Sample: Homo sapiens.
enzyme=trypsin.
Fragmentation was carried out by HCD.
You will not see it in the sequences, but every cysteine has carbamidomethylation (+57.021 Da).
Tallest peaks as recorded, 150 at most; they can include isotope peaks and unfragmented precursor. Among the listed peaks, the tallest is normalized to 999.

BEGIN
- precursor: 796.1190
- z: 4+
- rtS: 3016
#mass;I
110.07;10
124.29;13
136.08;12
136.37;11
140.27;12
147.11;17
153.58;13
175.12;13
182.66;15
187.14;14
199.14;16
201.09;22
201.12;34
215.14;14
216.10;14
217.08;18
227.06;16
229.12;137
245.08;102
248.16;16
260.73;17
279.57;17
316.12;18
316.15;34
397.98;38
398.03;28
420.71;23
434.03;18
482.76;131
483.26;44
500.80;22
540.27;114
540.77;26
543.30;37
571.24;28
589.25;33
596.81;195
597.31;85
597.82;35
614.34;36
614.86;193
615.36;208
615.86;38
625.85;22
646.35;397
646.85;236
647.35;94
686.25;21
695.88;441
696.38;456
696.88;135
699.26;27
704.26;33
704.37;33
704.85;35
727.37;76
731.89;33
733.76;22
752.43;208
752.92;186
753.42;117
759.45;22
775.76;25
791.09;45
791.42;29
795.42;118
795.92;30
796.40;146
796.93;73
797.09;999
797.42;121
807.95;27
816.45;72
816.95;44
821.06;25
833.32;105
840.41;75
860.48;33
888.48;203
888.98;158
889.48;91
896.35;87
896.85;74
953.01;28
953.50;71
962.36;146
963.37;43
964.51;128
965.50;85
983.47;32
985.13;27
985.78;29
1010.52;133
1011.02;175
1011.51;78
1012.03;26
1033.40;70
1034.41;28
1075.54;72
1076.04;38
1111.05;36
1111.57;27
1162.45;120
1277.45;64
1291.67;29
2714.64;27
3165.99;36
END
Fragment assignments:
175.12 y1
615.36 y5
752.43 y6
964.51 y8
482.76 y8(2+)
540.27 y9(2+)
596.81 y10(2+)
1291.67 y11
646.35 y11(2+)
695.88 y12(2+)
816.45 y14(2+)
888.48 y16(2+)
953.01 y17(2+)
1010.52 y18(2+)
985.13 y27(3+)
229.12 b2
316.15 b3
589.25 b6
704.26 b7
833.32 b8
962.36 b9
1033.40 b10
1162.45 b11
1277.45 b12
807.95 y14-NH3(2+)
571.24 b6-H2O
686.25 b7-H2O
201.12 a2
199.14 internal-VV
201.09 internal-EA
216.10 internal-SQ
217.08 internal-ES
227.06 internal-DE-H2O
245.08 internal-DE
316.12 internal-AED
110.07 imm. H
483.26 y8(2+)+i
540.77 y9(2+)+i
597.31 y10(2+)+i
597.82 y10(2+)+2i
646.85 y11(2+)+i
647.35 y11(2+)+2i
696.38 y12(2+)+i
696.88 y12(2+)+2i
816.95 y14(2+)+i
888.98 y16(2+)+i
963.37 b9+i
1011.02 y18(2+)+i
1034.41 b10+i
Putative peptide: VESEGSDEEAEDEGSQLVVLDPDHPLMVR
Posterior probability: 99%
Mods: none | Formula: C132H209N35O54S | Mass error: +2.0 ppm | Share of listed intensity explained: 57% | Bonds covered: 19 of 28 | From protein: Coiled-coil domain-containing protein 40 (CCDC40, Q4G0X9) | Species: Homo sapiens | Measured neutral mass: 3180.447 Da | Order not fixed by the main ion series: V1-E2, E4-S6, G14-S15, Q16-L17, P22-D23, P25-V28